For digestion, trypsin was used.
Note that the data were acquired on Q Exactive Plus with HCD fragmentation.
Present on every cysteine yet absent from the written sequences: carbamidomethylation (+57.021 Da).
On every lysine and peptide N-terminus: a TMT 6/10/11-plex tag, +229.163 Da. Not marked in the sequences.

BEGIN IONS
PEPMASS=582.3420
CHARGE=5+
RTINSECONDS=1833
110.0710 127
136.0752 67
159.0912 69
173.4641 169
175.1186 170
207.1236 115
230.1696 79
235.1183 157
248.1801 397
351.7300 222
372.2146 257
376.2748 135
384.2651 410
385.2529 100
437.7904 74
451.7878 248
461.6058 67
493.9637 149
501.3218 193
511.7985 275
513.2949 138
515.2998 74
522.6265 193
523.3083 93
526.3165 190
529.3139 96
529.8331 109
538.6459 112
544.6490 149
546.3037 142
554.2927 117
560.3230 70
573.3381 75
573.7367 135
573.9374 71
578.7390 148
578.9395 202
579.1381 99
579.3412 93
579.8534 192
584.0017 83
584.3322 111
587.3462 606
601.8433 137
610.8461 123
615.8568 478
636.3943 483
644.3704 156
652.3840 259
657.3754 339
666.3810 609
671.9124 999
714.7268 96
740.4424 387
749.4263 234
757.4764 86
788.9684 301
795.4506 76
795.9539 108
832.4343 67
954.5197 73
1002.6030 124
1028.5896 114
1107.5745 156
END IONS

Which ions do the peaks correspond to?
y1	175.1186
y3	385.2529
y6^2	384.2651
y8^2	523.3083
y9^2	579.8534
y10^2	636.3943
y11^2	671.9124
y12^2	740.4424
y12^3	493.9637
y13^2	788.9684
y13^3	526.3165
b2^2	351.7300
b4^2	451.7878
b5^2	501.3218
b6^2	529.8331
b7^2	587.3462
b8^2	615.8568
b9^2	666.3810
b11^3	522.6265
b12^3	546.3037
b13^3	584.0017
y8-NH3	1028.5896
b9-H2O^2	657.3754
p-H2O^5	578.7390
p-NH3^5	578.9395
internal PH-CO	207.1236
internal PH	235.1183
imm(H)	110.0710
imm(Y)	136.0752
whole tag	230.1696
p-NH3^5 iso1	579.1381
p-NH3^5 iso2	579.3412
b13^3 iso1	584.3322

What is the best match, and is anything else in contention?
* KDTVVGDGTPHALIYDLLRPLR (near certain)

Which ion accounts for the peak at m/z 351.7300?
That peak, m/z 351.7300, is b2^2: the first 2 residues (KD), charge 2+.